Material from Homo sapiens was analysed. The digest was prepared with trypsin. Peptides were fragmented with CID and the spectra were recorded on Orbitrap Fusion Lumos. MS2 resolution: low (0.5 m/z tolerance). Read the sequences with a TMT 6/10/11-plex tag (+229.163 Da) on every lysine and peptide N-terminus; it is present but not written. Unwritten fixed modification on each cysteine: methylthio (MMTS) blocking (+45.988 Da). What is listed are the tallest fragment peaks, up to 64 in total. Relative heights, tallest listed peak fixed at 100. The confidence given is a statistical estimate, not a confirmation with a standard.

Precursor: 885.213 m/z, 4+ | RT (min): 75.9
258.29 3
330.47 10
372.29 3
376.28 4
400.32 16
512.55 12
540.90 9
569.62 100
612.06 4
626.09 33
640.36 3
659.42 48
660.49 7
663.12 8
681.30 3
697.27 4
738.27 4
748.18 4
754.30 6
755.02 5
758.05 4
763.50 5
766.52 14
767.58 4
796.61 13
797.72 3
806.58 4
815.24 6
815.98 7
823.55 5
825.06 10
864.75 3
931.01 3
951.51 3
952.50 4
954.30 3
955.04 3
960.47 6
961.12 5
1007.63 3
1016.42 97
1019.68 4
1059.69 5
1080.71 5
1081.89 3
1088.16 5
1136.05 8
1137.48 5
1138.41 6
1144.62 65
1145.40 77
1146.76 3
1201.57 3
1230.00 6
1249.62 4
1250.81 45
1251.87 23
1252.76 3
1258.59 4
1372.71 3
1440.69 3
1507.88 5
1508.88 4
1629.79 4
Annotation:
- 330.47: y4^2
- 372.29: a2
- 376.28: y1
- 400.32: b2
- 512.55: y8^2
- 540.90: y9^2 or b9^2
- 569.62: b10^2
- 626.09: b11^2
- 659.42: y4
- 660.49: y4+i
- 663.12: y11^2
- 748.18: y13^2
- 766.52: b6
- 767.58: b6+i
- 796.61: y14^2
- 823.55: b7
- 825.06: y15^2
- 931.01: y17^2
- 952.50: b8
- 1016.42: y19^2
- 1059.69: y20^2
- 1088.16: y21^2
- 1137.48: b10
- 1144.62: y22^2
- 1250.81: b11
- 1251.87: b11+i
- 1507.88: b14
- 1508.88: b14+i
Candidates: {"GIP[+15.9949]GPVGEQGLP[+15.9949]GSP[+15.9949]GPDGPP[+15.9949]GPM[+15.9949]GPPGLP[+15.9949]GLK": "low, 40%", "GIP[+15.9949]GPVGEQGLP[+15.9949]GSP[+15.9949]GPDGPP[+15.9949]GP[+15.9949]MGPPGLP[+15.9949]GLK": "very low, 15%", "GIP[+15.9949]GPVGEQGLP[+15.9949]GSP[+15.9949]GPDGPP[+15.9949]GPMGPP[+15.9949]GLP[+15.9949]GLK": "very low, 10%"}
These differ only in where the modification sits.
Neutral mass: 3536.823 Da